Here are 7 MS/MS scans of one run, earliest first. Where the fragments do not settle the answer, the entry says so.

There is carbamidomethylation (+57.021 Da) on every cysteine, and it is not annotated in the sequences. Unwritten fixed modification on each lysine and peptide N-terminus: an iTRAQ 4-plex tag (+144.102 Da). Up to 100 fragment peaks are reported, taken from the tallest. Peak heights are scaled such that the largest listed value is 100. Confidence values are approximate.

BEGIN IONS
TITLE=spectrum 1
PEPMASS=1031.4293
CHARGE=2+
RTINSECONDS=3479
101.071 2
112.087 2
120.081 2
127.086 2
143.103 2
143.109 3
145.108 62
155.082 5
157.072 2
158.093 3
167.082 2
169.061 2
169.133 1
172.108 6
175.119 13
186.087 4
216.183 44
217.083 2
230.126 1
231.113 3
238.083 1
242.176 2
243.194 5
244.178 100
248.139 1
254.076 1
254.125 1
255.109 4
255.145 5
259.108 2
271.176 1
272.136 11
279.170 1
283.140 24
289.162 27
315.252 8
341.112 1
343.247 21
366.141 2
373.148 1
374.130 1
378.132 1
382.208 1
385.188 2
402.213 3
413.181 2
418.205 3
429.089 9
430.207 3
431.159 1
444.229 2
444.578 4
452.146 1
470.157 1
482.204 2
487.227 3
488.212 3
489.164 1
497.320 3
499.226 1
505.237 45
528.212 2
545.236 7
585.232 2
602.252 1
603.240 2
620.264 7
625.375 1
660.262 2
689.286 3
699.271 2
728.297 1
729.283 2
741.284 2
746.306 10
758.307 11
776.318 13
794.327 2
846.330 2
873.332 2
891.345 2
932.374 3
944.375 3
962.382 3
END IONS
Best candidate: VVPGQFDDADSS[Phospho]DSENR (likely); VVPGQFDDADS[Phospho]SDSENR (unlikely)
Interpreted peaks under the best match: imm(Q) = 101.071 | imm(R-17) = 112.087 | imm(F) = 120.081 | internal-PG-28 = 127.086 | intact tag = 145.108 | internal-PG = 155.082 | y1-17 = 158.093 | y1 = 175.119 | internal-GQ = 186.087 | a1 = 216.183 | internal-SE = 217.083 | b1 = 244.178 | y2-17 = 272.136 | internal-PGQ = 283.140 | y2 = 289.162 | a2 = 315.252 | b2 = 343.247 | internal-FDD = 378.132 | internal-VPGQ = 382.208 | y3 = 418.205 | internal-PGQF = 430.207 | y4-18 = 487.227 | y4-17 = 488.212 | b4 = 497.320 | y4 = 505.237 | internal-PGQFD = 545.236 | y5-18 = 602.252 | y5-17 = 603.240 | y5 = 620.264 | b5 = 625.375 | internal-PGQFDD = 660.262 | y6-98 = 689.286 | y7-98 = 776.318 | y8-98 = 891.345 | y9-98 = 962.382

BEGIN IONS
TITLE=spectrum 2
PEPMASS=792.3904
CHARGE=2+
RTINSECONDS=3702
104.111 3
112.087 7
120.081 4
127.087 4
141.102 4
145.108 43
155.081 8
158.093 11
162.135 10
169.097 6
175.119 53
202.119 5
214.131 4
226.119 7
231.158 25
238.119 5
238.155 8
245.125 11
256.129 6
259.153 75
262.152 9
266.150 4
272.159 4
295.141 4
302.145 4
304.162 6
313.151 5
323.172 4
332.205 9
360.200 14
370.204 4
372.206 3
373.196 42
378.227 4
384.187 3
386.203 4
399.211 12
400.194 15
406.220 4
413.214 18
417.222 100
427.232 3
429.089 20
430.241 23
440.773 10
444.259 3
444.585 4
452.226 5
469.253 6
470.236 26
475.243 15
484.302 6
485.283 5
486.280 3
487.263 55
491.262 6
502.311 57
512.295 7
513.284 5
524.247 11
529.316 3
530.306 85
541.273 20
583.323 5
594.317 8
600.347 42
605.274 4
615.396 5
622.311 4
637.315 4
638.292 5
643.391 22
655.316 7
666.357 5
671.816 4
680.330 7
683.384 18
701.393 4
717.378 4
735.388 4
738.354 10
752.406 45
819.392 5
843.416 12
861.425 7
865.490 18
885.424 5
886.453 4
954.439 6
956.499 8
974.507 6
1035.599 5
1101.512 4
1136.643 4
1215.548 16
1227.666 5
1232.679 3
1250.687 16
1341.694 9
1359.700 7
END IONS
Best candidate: NTGIICT[Phospho]IGPASR (confident)
Interpreted peaks: imm(R-17) = 112.087 | internal-GP-28 = 127.087 | internal-PA-28 = 141.102 | intact tag = 145.108 | internal-GP = 155.081 | y1-17 = 158.093 | internal-PA = 169.097 | y1 = 175.119 | internal-GPA = 226.119 | a1 = 231.158 | internal-PAS-18 = 238.119 | y2-17 = 245.125 | internal-PAS = 256.129 | b1 = 259.153 | y2 = 262.152 | internal-TGI = 272.159 | internal-GPAS = 313.151 | a2 = 332.205 | b2 = 360.200 | b3-18 = 399.211 | b3-17 = 400.194 | y4-17 = 413.214 | b3 = 417.222 | y4 = 430.241 | y5-18 = 469.253 | y5-17 = 470.236 | y5 = 487.263 | a4 = 502.311 | b4-18 = 512.295 | b4-17 = 513.284 | b4 = 530.306 | y6-17 = 583.323 | y6 = 600.347 | a5 = 615.396 | b5 = 643.391 | y7-98 = 683.384 | y8-98 = 843.416 | b7-98 = 886.453 | y9-98 = 956.499

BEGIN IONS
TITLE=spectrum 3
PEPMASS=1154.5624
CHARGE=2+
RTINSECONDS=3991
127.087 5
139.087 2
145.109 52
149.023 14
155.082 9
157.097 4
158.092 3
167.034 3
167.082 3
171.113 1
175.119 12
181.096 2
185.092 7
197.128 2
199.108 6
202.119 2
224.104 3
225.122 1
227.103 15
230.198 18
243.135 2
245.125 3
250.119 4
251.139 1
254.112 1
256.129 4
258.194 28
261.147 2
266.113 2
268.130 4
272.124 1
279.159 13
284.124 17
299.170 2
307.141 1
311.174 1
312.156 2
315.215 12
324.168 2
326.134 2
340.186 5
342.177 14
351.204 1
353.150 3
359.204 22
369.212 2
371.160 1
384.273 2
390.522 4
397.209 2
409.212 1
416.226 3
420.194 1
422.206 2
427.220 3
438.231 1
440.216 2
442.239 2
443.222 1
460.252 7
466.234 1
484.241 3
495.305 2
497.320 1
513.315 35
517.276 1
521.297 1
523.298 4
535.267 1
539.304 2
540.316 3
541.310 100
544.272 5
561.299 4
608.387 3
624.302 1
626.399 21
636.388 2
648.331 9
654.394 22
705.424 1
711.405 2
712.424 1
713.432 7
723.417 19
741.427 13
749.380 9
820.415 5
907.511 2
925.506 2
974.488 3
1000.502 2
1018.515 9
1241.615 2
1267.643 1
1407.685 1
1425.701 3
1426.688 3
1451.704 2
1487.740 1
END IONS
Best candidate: LGPELSPSPTS[Phospho]PTATSTTPSR (likely); LGPELSPSPT[Phospho]SPTATSTTPSR (unlikely); LGPELSPS[Phospho]PTSPTATSTTPSR (unlikely)
Interpreted peaks under the best match: internal-GP-28 = 127.087 | intact tag = 145.109 | internal-GP = 155.082 | internal-SP-28 = 157.097 | y1-17 = 158.092 | internal-SP-18 = 167.082 | internal-PT-28 = 171.113 | y1 = 175.119 | internal-PT-18 = 181.096 | internal-SP = 185.092 | internal-PT = 199.108 | internal-EL-18 = 225.122 | internal-PE = 227.103 | a1 = 230.198 | internal-EL = 243.135 | y2-17 = 245.125 | internal-SPS-18 = 254.112 | b1 = 258.194 | internal-GPE-18 = 266.113 | internal-SPS = 272.124 | internal-GPE = 284.124 | b2 = 315.215 | internal-PEL = 340.186 | y3-17 = 342.177 | y3 = 359.204 | a3 = 384.273 | internal-GPEL = 397.209 | internal-PELS = 427.220 | y4-18 = 442.239 | y4-17 = 443.222 | y4 = 460.252 | a4 = 513.315 | b4-18 = 523.298 | b4 = 541.310 | y5-17 = 544.272 | y5 = 561.299 | a5 = 626.399 | b5-18 = 636.388 | y6 = 648.331 | b5 = 654.394 | a6 = 713.432 | b6-18 = 723.417 | b6 = 741.427 | y7 = 749.380 | y8 = 820.415 | b8 = 925.506 | y10-18 = 1000.502 | y10 = 1018.515

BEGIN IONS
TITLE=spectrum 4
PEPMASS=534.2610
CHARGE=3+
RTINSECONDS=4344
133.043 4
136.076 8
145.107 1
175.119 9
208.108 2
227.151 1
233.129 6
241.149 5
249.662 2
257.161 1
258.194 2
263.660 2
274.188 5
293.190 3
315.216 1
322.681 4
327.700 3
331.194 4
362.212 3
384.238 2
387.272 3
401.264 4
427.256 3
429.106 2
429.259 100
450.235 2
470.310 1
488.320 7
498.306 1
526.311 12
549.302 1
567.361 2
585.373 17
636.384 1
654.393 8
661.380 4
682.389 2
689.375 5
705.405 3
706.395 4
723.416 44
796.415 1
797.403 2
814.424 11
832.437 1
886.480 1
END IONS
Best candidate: LGNPYCS[Phospho]PTLVR (confident)
Interpreted peaks: imm(C(cam)) = 133.043 | imm(Y) = 136.076 | intact tag = 145.107 | y1 = 175.119 | y2-17 = 257.161 | b1 = 258.194 | y2 = 274.188 | y5^2 = 293.190 | b2 = 315.216 | y6-98^2 = 327.700 | y3 = 387.272 | a3 = 401.264 | b3 = 429.259 | y4-18 = 470.310 | y4 = 488.320 | b4 = 526.311 | y5-18 = 567.361 | y5 = 585.373 | y6-98 = 654.393 | a5 = 661.380 | b5 = 689.375 | y7-98 = 814.424

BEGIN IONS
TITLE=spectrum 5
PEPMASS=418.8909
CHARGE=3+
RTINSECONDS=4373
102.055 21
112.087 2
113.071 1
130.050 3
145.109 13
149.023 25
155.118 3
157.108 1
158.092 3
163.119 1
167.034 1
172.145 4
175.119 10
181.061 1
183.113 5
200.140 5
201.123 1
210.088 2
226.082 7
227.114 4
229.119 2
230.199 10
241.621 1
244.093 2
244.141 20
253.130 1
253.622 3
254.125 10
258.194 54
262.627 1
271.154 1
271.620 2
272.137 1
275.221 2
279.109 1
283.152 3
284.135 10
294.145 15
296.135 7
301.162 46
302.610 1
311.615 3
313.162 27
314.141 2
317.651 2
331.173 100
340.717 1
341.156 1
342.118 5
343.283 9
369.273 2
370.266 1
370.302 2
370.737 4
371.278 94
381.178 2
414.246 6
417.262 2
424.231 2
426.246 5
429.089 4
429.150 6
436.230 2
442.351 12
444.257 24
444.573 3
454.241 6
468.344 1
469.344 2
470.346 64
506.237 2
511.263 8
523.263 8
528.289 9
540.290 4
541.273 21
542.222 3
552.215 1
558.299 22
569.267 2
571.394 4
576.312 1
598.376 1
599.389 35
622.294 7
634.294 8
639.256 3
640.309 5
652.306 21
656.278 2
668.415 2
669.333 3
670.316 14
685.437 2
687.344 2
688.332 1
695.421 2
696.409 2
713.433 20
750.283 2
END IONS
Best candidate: LIVENLSS[Phospho]R (confident)
Interpreted peaks: imm(E) = 102.055 | imm(R-17) = 112.087 | intact tag = 145.109 | y1-18 = 157.108 | y1-17 = 158.092 | y1 = 175.119 | internal-LS-18 = 183.113 | internal-LS = 201.123 | internal-EN-18 = 226.082 | internal-VE = 229.119 | a1 = 230.199 | internal-EN = 244.093 | y2-98 = 244.141 | b1 = 258.194 | y4^2 = 271.620 | y3-98 = 331.173 | y2 = 342.118 | a2 = 343.283 | b2 = 371.278 | y3 = 429.150 | a3 = 442.351 | y4-98 = 444.257 | b3 = 470.346 | y5-98 = 558.299 | a4 = 571.394 | b4 = 599.389 | y5-17 = 639.256 | y5 = 656.278 | a5 = 685.437 | y6-98 = 687.344 | b5-18 = 695.421 | b5-17 = 696.409 | b5 = 713.433

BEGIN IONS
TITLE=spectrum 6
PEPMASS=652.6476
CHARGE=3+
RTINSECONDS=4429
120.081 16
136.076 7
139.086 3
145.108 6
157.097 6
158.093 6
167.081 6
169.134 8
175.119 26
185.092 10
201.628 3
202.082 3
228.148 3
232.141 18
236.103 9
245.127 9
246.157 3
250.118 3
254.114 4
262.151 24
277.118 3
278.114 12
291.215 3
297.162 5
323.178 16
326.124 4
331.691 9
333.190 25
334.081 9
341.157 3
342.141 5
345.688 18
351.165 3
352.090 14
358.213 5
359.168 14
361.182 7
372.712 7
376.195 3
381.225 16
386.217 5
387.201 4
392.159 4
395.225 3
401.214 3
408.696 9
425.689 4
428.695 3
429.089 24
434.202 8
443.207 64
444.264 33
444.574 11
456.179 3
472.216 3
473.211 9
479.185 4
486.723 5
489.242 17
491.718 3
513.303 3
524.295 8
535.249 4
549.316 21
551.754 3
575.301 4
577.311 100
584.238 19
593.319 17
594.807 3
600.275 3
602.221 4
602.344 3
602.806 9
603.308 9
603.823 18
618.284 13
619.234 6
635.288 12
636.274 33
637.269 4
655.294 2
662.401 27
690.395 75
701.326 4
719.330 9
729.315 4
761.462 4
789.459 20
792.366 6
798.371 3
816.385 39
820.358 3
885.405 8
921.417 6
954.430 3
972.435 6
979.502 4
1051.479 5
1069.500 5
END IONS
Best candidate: STPFIVPSS[Phospho]PTEQEGR (probable)
Interpreted peaks: imm(F) = 120.081 | intact tag = 145.108 | internal-PS-28 = 157.097 | y1-17 = 158.093 | internal-PS-18 = 167.081 | y1 = 175.119 | internal-PS = 185.092 | b1 = 232.141 | y4^2 = 245.127 | b2 = 333.190 | internal-PSS[Phospho]-18 = 334.081 | y6-18^2 = 351.165 | internal-PSS[Phospho] = 352.090 | internal-PFI = 358.213 | y3 = 361.182 | y7^2 = 408.696 | y8-98^2 = 443.207 | y4-17 = 472.216 | y9-98^2 = 486.723 | y4 = 489.242 | y10-98^2 = 535.249 | a4 = 549.316 | b4 = 577.311 | y10^2 = 584.238 | y5-18 = 600.275 | y5 = 618.284 | a5 = 662.401 | b5 = 690.395 | y6-18 = 701.326 | y6 = 719.330 | a6 = 761.462 | b6 = 789.459 | y7-18 = 798.371 | y7 = 816.385 | y8-98 = 885.405 | y9-98 = 972.435 | y10-98 = 1069.500

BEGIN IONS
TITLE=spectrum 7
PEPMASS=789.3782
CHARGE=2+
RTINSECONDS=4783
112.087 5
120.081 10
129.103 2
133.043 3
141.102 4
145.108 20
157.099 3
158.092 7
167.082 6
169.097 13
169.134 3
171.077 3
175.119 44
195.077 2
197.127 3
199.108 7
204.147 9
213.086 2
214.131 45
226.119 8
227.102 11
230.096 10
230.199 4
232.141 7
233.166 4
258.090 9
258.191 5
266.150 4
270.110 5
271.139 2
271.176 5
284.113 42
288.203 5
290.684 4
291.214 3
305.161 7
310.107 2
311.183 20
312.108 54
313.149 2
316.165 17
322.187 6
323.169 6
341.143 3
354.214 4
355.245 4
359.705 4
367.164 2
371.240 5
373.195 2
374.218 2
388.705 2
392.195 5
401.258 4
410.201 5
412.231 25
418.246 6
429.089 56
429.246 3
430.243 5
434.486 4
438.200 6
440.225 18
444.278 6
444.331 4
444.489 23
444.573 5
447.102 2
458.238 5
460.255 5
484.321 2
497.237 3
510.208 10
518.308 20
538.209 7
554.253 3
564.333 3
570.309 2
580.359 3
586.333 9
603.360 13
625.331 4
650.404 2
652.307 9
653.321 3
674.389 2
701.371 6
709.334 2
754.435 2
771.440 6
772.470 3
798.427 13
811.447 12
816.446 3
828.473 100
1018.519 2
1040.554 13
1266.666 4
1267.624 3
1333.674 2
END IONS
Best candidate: S[Phospho]PEPDGPAPAFLR (confident)
Interpreted peaks: imm(R-17) = 112.087 | imm(F) = 120.081 | internal-PA-28 = 141.102 | intact tag = 145.108 | y1-17 = 158.092 | internal-PA = 169.097 | y1 = 175.119 | internal-PE-28 = 199.108 | internal-PD = 213.086 | internal-GPA = 226.119 | internal-PE = 227.102 | internal-PAP = 266.150 | internal-PDG = 270.110 | y2-17 = 271.176 | a1 = 284.113 | y2 = 288.203 | b2-98 = 311.183 | b1 = 312.108 | internal-PAF = 316.165 | internal-GPAP = 323.169 | internal-DGPA = 341.143 | internal-PDGP = 367.164 | y3-17 = 418.246 | internal-PAFL = 429.246 | internal-PDGPA = 438.200 | b3-98 = 440.225 | a3 = 510.208 | b3 = 538.209 | y5-17 = 586.333 | y5 = 603.360 | b5-98 = 652.307 | b5-98 iso1 = 653.321 | b6-98 = 709.334 | y8-17 = 811.447 | y8 = 828.473 | y10 = 1040.554

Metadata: Organism(s): Homo sapiens. Quantitative phosphoproteomics comparing a metastatic clone of the colorectal cancer cell line HCT116 with its non-metastatic parent clone. IMAC phosphopeptide enrichment, iTRAQ labelling (metastatic 116/117, parent 114/115), SCX fractionation, reversed-phase LC-MS/MS on LTQ Orbitrap Velos with HCD or CID fragmentation. Cleavage enzyme: trypsin. Instrument for these spectra: LTQ Orbitrap Velos.